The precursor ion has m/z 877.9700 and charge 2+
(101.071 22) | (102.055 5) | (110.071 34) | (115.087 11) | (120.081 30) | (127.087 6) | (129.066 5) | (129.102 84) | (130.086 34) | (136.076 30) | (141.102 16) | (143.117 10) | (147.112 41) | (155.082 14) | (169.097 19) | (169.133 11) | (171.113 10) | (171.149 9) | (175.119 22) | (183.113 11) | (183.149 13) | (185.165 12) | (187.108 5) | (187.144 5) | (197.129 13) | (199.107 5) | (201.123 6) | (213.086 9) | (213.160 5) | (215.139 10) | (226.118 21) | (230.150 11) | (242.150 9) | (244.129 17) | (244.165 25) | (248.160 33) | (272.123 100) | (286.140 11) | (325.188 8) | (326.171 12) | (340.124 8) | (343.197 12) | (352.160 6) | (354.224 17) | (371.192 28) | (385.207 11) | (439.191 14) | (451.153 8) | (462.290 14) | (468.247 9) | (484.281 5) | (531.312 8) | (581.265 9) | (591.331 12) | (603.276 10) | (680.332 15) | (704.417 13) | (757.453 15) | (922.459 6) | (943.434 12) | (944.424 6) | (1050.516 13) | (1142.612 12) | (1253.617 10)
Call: GDVVLQSDHVIETLTK at M+1
Confidence: 90%
Not ruled out: -
Calculated monoisotopic mass: 1752.9258 Da; Intensity explained: 51%; Protein: Unconventional myosin-Ic (MYO1C, O00159); Species: Homo sapiens; Residues whose order the peaks leave open: G1-V3, S7-V10, T13-L14
Annotation:
(101.071 22) [imm(Q)] | (102.055 5) [imm(E)] | (110.071 34) [imm(H)] | (115.087 11) [?] | (120.081 30) [?] | (127.087 6) [?] | (129.066 5) [?] | (129.102 84) [y1-H2O] | (130.086 34) [y1-NH3] | (136.076 30) [?] | (141.102 16) [?] | (143.117 10) [?] | (147.112 41) [y1] | (155.082 14) [?] | (169.097 19) [?] | (169.133 11) [?] | (171.113 10) [?] | (171.149 9) [?] | (175.119 22) [?] | (183.113 11) [?] | (183.149 13) [?] | (185.165 12) [?] | (187.108 5) [?] | (187.144 5) [?] | (197.129 13) [?] | (199.107 5) [?] | (201.123 6) [?] | (213.086 9) [?] | (213.160 5) [?] | (215.139 10) [?] | (226.118 21) [?] | (230.150 11) [y2-H2O] | (242.150 9) [?] | (244.129 17) [a3] | (244.165 25) [?] | (248.160 33) [y2] | (272.123 100) [b3] | (286.140 11) [?] | (325.188 8) [?] | (326.171 12) [?] | (340.124 8) [int SDH] | (343.197 12) [a4] | (352.160 6) [int DHV] | (354.224 17) [?] | (371.192 28) [b4] | (385.207 11) [?] | (439.191 14) [int SDHV] | (451.153 8) [?] | (462.290 14) [y4] | (468.247 9) [?] | (484.281 5) [b5] | (531.312 8) [?] | (581.265 9) [?] | (591.331 12) [y5] | (603.276 10) [?] | (680.332 15) [?] | (704.417 13) [y6] | (757.453 15) [?] | (922.459 6) [?] | (943.434 12) [?] | (944.424 6) [?] | (1050.516 13) [b10] | (1142.612 12) [y10] | (1253.617 10) [y11-NH3]

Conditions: Material from Homo sapiens was analysed. The protease here was trypsin. Fragmentation type: HCD.